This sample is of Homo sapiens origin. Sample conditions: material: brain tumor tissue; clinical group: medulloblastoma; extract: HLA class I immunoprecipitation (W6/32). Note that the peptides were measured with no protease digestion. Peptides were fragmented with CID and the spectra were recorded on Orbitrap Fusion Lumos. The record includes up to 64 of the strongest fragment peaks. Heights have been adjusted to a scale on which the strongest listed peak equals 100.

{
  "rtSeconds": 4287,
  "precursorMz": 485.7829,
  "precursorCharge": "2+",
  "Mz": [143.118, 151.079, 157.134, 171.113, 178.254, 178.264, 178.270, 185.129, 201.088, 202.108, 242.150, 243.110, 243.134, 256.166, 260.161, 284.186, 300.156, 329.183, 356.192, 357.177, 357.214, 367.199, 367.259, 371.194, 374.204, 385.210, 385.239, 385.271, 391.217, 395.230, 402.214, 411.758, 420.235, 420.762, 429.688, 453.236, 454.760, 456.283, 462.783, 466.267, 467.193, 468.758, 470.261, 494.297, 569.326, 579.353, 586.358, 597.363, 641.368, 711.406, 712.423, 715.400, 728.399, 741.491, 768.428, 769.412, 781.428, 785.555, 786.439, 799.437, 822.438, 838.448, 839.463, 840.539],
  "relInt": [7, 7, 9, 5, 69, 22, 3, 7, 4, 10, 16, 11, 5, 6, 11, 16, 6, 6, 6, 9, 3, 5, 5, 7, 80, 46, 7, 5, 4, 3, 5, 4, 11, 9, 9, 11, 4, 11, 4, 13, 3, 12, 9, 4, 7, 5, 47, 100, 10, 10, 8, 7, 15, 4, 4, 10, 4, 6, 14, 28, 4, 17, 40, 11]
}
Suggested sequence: AIAEVLNQL (99%)
Modifications: none
Chemical formula: C43H75N11O14
Calculated mass: 969.5495 Da
Explained intensity: 56%
Backbone bonds with an ion: 6 of 8
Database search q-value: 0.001
Protein's organism: Homo sapiens
Measured neutral mass: 969.551 Da
Peak assignments: 260.16 is y2; 374.20 is y3; 586.36 is y5; 715.40 is y6; 786.44 is y7; 185.13 is b2; 256.17 is b3; 385.21 is b4; 597.36 is b6; 711.41 is b7; 839.46 is b8; 243.13 is y2-NH3; 356.19 is y3-H2O; 357.18 is y3-NH3; 470.26 is y4-NH3; 569.33 is y5-NH3; 768.43 is y7-H2O; 769.41 is y7-NH3; 367.20 is b4-H2O; 466.27 is b5-H2O; 579.35 is b6-H2O; 822.44 is b8-NH3; 157.13 is a2; 357.21 is a4; 201.09 is internal-AE; 243.11 is internal-NQ; 300.16 is internal-AEV
Likely interfering peptide: GLASFKSFL/2 at m/z 485.27, with 171.11 is b2; 242.15 is b3; 329.18 is b4; 494.30 is y4; 641.37 is y5; 728.40 is y6; 799.44 is y7; 838.45 is b8